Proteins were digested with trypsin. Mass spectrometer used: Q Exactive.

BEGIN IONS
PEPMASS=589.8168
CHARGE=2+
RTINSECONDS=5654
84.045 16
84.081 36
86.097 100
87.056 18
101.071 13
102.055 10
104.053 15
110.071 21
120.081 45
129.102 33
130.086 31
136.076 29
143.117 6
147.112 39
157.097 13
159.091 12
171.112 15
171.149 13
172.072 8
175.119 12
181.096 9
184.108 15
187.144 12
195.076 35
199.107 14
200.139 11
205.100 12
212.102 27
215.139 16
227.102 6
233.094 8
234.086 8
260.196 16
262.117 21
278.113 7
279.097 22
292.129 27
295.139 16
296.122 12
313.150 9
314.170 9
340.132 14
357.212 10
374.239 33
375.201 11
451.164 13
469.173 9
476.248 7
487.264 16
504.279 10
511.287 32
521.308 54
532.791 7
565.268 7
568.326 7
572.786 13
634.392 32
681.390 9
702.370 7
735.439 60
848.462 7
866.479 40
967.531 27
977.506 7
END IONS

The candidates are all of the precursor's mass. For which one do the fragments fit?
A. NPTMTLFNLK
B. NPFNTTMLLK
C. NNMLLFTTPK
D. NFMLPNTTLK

It's A: NPTMTLFNLK.

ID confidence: 99%
Fragment matches:
84.081 immonium K-NH3
86.097 immonium L/I
87.056 a_1
104.053 immonium M
120.081 immonium F
129.102 y_1-H2O
130.086 y_1-NH3
147.112 y_1
171.112 int. PT-CO
181.096 int. PT-H2O
184.108 a_2
187.144 int. TL-CO
195.076 b_2-NH3
199.107 int. PT
205.100 int. TM-CO
212.102 b_2
215.139 int. TL
233.094 int. TM
260.196 y_2
262.117 int. FN
295.139 b_3-H2O
296.122 b_3-NH3
313.150 b_3
357.212 y_3-NH3
374.239 y_3
375.201 int. LFN
476.248 int. TLFN
504.279 y_4-NH3
521.308 y_4
532.791 y_9²⁺
634.392 y_5
735.439 y_6
848.462 y_7-H2O
866.479 y_7
967.531 y_8